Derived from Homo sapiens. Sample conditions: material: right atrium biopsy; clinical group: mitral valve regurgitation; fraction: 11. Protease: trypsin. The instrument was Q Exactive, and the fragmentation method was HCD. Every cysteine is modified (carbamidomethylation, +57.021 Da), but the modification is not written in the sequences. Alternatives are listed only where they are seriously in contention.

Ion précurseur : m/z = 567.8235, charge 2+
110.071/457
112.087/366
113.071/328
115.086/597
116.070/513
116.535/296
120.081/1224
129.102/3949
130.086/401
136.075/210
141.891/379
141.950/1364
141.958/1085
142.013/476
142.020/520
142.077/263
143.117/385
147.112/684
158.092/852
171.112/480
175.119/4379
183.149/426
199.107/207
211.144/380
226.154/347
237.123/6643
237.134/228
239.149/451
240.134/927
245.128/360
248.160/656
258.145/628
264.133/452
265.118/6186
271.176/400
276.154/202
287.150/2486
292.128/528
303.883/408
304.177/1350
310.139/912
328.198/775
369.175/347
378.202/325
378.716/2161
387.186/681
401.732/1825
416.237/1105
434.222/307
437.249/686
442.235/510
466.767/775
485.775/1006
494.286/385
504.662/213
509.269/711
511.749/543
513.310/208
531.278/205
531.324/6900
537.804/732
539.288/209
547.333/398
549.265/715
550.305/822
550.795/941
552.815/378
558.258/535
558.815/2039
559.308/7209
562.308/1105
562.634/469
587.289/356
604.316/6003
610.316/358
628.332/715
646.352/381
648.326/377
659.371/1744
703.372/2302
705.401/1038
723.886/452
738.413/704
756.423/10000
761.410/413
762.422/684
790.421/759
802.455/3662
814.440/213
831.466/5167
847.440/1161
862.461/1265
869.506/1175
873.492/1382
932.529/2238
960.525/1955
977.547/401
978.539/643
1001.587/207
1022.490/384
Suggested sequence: FRKGDSVGLR 0.99
Cleavages seen: 8 of 9
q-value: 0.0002
Taxon: Homo sapiens
Fragment matches:
* 112.087 = R-NH3 immonium
* 120.081 = F immonium
* 158.092 = y1-NH3
* 175.119 = y1
* 271.176 = y2-NH3
* 287.150 = b2-NH3
* 304.177 = b2
* 328.198 = y3-NH3
* 416.237 = y8^2+
* 485.775 = y9-NH3^2+
* 494.286 = y9^2+
* 513.310 = y5-H2O
* 531.324 = y5
* 558.815 = parent-H2O^2+
* 559.308 = parent-NH3^2+
* 587.289 = b5-NH3
* 604.316 = b5
* 646.352 = y6
* 703.372 = y7
* 762.422 = a7
* 790.421 = b7
* 814.440 = y8-NH3
* 831.466 = y8
* 847.440 = b8
* 932.529 = a9
* 960.525 = b9